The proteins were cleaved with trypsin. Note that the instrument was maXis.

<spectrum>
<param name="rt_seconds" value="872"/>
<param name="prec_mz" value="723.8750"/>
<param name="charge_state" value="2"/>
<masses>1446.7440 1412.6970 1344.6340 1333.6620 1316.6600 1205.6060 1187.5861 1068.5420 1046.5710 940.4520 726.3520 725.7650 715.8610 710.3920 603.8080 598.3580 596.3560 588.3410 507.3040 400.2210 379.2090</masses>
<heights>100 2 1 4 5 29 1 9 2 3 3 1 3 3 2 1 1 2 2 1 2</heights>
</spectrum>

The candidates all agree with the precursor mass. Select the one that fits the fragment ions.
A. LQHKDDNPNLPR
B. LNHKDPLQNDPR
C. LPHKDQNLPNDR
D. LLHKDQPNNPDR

Select A (LQHKDDNPNLPR). Matched b and y ions: 8 for A, 1 for B, 1 for C and 1 for D.

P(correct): 0.99
Matched peaks:
mz,ion
379.21,b3
507.30,b4
596.36,y5
710.39,y6
940.45,y8
1068.54,y9
1187.59,y10-H2O
1205.61,y10
1333.66,y11
1446.74,prec